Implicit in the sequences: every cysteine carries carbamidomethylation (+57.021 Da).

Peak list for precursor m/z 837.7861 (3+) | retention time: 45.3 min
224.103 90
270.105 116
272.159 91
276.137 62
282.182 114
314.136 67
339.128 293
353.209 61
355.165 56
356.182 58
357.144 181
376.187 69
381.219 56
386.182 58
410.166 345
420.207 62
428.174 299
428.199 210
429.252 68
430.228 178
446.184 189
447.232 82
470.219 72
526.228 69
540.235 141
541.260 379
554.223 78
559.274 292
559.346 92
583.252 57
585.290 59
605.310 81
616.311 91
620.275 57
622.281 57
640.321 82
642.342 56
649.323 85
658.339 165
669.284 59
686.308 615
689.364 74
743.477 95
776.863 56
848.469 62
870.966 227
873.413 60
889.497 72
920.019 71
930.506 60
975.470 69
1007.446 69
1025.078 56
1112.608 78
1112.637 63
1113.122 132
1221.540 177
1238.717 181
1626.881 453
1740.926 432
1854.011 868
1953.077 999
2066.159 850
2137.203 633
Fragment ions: 559.346 (y5); 1238.717 (y12); 1626.881 (y16); 1740.926 (y17); 870.966 (y17^2); 1854.011 (y18); 1953.077 (y19); 2066.159 (y20); 2137.203 (y21); 1112.608 (y22^2); 446.184 (b5); 559.274 (b6); 658.339 (b7); 1025.078 (y20-NH3^2); 270.105 (b3-H2O); 357.144 (b4-H2O); 428.174 (b5-H2O); 541.260 (b6-H2O); 272.159 (SAL internal)
Suggested sequence: ESASALVINPAGYGHTSIALLDALK
Chance of being right: 0.90
Mods: none; Calculated mass: 2510.3381 Da; Taxon: Caulobacter vibrioides; Measured neutral mass: 2510.336 Da; Stretches of unproven order: E1-A3, P10-Y13, G14-L20, L21-K25

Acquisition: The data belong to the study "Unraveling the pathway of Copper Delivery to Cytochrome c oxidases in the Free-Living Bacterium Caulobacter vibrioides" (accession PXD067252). Sample organism: Caulobacter vibrioides NA1000. Protease used: trypsin. Instrument for these spectra: timsTOF Pro.